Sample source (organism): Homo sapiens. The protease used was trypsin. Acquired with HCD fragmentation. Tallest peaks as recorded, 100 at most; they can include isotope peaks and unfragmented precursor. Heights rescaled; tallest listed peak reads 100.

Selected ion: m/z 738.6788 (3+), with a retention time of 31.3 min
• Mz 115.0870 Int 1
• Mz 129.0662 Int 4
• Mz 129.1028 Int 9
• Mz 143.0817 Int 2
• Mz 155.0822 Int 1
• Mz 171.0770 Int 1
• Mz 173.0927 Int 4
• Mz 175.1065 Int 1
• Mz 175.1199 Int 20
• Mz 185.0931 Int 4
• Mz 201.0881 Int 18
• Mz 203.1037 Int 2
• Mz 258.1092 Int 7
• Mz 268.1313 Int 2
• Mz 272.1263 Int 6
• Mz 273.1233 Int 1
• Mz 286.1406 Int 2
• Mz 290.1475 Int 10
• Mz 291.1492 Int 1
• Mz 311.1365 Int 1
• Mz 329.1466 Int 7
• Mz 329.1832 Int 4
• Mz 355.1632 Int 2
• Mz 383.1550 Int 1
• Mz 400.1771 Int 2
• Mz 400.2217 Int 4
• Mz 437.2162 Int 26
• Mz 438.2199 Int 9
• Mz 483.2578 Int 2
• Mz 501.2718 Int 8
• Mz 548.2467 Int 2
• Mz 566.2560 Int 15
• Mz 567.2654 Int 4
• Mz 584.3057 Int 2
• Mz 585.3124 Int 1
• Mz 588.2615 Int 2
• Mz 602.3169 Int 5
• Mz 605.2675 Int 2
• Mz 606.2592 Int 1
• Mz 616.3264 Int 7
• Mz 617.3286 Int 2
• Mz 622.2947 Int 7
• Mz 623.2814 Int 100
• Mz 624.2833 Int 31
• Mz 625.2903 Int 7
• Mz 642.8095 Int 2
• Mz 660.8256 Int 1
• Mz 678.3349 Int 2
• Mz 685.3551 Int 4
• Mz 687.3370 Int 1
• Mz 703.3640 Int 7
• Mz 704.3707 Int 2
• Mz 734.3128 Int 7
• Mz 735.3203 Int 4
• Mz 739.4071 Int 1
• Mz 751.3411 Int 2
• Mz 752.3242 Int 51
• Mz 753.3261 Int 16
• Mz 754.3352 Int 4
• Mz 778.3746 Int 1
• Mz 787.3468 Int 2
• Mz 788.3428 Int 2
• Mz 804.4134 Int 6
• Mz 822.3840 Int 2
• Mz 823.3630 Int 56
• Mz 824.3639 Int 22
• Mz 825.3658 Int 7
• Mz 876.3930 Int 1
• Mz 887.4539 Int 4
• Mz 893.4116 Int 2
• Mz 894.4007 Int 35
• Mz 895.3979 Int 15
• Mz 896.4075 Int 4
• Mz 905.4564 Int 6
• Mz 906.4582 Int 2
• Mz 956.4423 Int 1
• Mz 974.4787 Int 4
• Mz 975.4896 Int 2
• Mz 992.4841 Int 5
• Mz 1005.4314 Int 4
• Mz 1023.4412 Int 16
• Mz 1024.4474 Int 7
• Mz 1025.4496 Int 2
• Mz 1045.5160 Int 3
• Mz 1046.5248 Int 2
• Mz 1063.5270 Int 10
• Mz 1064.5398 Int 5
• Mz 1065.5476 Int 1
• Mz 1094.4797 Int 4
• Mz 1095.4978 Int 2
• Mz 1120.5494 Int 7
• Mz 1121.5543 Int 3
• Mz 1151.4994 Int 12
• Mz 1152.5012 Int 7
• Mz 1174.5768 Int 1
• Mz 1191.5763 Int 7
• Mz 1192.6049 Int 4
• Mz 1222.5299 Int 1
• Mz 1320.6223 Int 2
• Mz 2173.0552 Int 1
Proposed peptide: KAEATTTTTSAGAEAAEGQ(+0.98)FDR
Match confidence: 99%
Could also be: n/a
Precursor error: +2.8 ppm; Intensity explained: 91%; Source protein: Carboxypeptidase D (CPD, O75976); Species: Homo sapiens; Neutral mass: 2213.015 Da
Annotated peaks:
115.0870,int. AA-28
129.0662,int. AG
143.0817,int. AA
155.0822,int. AT-18
173.0927,int. AT
175.1065,int. TT-28
175.1199,y1
185.0931,int. TT-18
201.0881,int. AE
203.1037,int. TT
258.1092,int. GAE
272.1263,int. AEA
273.1233,y2-17
290.1475,y2
291.1492,y2 13C
329.1466,int. AGAE
329.1832,b3
400.2217,b4
437.2162,y3
438.2199,y3 13C
483.2578,b5-18
501.2718,b5
548.2467,y4-18
566.2560,y4
584.3057,b6-18
602.3169,b6
605.2675,y5-18
606.2592,y5-17
623.2814,y5
624.2833,y5 13C
625.2903,y5 13C2
660.8256,b14(2+)
685.3551,b7-18
687.3370,b15-18(2+)
703.3640,b7
704.3707,b7 13C
734.3128,y6-18
735.3203,y6-18 13C
752.3242,y6
753.3261,y6 13C
754.3352,y6 13C2
804.4134,b8
823.3630,y7
824.3639,y7 13C
825.3658,y7 13C2
876.3930,y8-18
887.4539,b9-18
894.4007,y8
895.3979,y8 13C
896.4075,y8 13C2
905.4564,b9
906.4582,b9 13C
974.4787,b10-18
975.4896,b10-18 13C
992.4841,b10
1005.4314,y9-18
1023.4412,y9
1024.4474,y9 13C
1025.4496,y9 13C2
1045.5160,b11-18
1046.5248,b11-18 13C
1063.5270,b11
1064.5398,b11 13C
1065.5476,b11 13C2
1094.4797,y10
1120.5494,b12
1121.5543,b12 13C
1151.4994,y11
1152.5012,y11 13C
1174.5768,b13-17
1191.5763,b13
1222.5299,y12
1320.6223,b14